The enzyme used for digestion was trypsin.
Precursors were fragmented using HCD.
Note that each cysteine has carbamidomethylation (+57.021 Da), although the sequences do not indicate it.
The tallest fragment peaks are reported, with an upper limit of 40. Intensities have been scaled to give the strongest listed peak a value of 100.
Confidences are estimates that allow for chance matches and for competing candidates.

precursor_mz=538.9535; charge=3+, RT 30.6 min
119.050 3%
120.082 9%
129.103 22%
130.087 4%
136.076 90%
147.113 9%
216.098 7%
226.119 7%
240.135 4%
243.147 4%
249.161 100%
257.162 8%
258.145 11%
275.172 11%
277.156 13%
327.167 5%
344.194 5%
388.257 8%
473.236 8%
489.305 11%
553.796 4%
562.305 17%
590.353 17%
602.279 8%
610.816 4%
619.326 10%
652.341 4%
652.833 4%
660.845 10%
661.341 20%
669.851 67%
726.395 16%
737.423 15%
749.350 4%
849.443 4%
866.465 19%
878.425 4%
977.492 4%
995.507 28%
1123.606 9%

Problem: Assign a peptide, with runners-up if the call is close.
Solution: YITNKEEFTTLQK
Assignment confidence: 0.99

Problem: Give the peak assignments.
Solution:
| m/z | ion |
|---|---|
| 120.08 | imm(F) |
| 129.10 | y(1)-H2O |
| 130.09 | y(1)-NH3 |
| 136.08 | imm(Y) |
| 147.11 | y(1) |
| 216.10 | int TN |
| 243.15 | int NK |
| 249.16 | a(2) |
| 257.16 | y(2)-H2O |
| 258.15 | y(2)-NH3 |
| 275.17 | y(2) |
| 277.16 | b(2) |
| 344.19 | int TNK |
| 388.26 | y(3) |
| 473.24 | int TNKE |
| 489.31 | y(4) |
| 553.80 | y(9)-NH3(2+) |
| 562.31 | y(9)(2+) |
| 590.35 | y(5) |
| 610.82 | y(10)-NH3(2+) |
| 619.33 | y(10)(2+) |
| 660.85 | y(11)-H2O(2+) |
| 661.34 | y(11)-NH3(2+) |
| 669.85 | y(11)(2+) |
| 726.40 | y(12)(2+) |
| 737.42 | y(6) |
| 849.44 | y(7)-NH3 |
| 866.47 | y(7) |
| 878.43 | b(7) |
| 977.49 | y(8)-H2O |
| 995.51 | y(8) |
| 1123.61 | y(9) |

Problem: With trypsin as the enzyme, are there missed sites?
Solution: The peptide has 1, after K5.

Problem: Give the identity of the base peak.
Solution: Peak at m/z 249.161, assigned a(2): the first 2 residues (YI), charge 1+, minus CO.

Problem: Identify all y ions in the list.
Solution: y1, y2, y3, y4, y5, y6, y7, y8, y9, y10, y11 and y12.